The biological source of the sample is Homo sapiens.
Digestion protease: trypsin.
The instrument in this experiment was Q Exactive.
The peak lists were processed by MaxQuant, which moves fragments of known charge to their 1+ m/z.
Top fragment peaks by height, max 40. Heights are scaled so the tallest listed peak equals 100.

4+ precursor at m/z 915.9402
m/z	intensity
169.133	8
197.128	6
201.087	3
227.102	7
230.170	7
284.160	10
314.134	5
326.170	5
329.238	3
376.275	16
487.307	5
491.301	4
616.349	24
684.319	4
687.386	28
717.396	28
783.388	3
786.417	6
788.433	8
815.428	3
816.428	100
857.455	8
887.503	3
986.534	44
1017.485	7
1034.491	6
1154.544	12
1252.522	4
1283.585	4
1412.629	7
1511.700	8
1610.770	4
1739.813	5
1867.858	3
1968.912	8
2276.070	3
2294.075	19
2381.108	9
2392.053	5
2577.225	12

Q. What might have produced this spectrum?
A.
1. [+229.1629]-VSAEAEVAPVSPEVTQEVVEEHC[+57.0215]AS[+79.9663]PEDK[+229.1629] - 99%

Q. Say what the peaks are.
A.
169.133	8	int PV-CO
197.128	6	int PV
201.087	3	int AE
227.102	7	int PE
230.170	7	cleaved tag
284.160	10	int PVS
314.134	5	int SPE
326.170	5	int PEV
329.238	3	b1
376.275	16	y1
487.307	5	b3
491.301	4	y2
616.349	24	b4
684.319	4	int PEVTQE
687.386	28	b5
717.396	28	y4
783.388	3	?
786.417	6	y5-H3PO4
788.433	8	a6
815.428	3	?
816.428	100	b6
857.455	8	y6-H3PO4
887.503	3	?
986.534	44	b8
1017.485	7	y7-H3PO4
1034.491	6	y16-H3PO4++
1154.544	12	y8-H3PO4
1252.522	4	y8
1283.585	4	y9-H3PO4
1412.629	7	y10-H3PO4
1511.700	8	y11-H3PO4
1610.770	4	y12-H3PO4
1739.813	5	y13-H3PO4
1867.858	3	y14-H3PO4
1968.912	8	y15-H3PO4
2276.070	3	?
2294.075	19	y18-H3PO4
2381.108	9	y19-H3PO4
2392.053	5	y18
2577.225	12	y21-H3PO4

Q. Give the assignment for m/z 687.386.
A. m/z 687.386 is identified as b5, representing the first 5 residues (VSAEA), charge 1+.

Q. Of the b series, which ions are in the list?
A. b1, b3, b4, b5, b6 and b8.

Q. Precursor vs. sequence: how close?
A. Referenced to the computed m/z of 915.9403, the error is -0.1 ppm.